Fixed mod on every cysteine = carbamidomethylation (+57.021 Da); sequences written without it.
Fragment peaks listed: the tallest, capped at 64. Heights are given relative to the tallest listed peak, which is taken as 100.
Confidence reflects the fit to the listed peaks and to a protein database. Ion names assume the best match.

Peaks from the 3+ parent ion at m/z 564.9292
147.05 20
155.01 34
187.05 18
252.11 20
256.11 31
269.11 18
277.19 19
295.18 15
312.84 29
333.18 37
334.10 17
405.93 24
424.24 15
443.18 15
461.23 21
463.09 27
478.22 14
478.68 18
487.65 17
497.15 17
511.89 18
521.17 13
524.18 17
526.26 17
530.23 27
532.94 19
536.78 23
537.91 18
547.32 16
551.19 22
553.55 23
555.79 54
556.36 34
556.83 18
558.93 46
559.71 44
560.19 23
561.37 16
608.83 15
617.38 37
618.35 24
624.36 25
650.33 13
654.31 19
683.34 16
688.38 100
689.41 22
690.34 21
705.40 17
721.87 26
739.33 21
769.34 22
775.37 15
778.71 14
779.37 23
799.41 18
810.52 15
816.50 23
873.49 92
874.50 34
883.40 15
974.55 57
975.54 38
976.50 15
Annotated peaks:
553.55 y4
277.19 y4++
624.36 y5 +A
312.84 y5++
739.33 y6 +D
810.52 y7 +A
405.93 y7++
463.09 y8++ +N
443.18 y12+++
778.71 y14++ +ND
252.11 b2 +HN
654.31 b6
769.34 b7 +D
883.40 b8 +N
558.93 prec-H2O+++
ID: HNDTGEDNADAHLKR
Certainty: 99%
Mods: none | Formula: C67H105N25O27 | Matched intensity: 21% | Bond coverage: 9 of 14 | Protein: Secondary thiamine-phosphate synthase enzyme (Nmar_0111, A9A150) | Protein positions: 92-106 | Measured neutral mass: 1691.766 Da | Order not fixed by the main ion series: T4-E6, H12-R15

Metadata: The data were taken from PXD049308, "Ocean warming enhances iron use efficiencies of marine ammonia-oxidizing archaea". The sample was sourced from Nitrosopumilus maritimus SCM1. Experimental condition: strain: SCM1; material: whole cells; medium: trace metal clean medium with 1 mM ammonia. Digestion was done with trypsin. Mass spectrometer: Orbitrap Fusion. Low-resolution MS/MS; allow 0.5 m/z on fragment masses.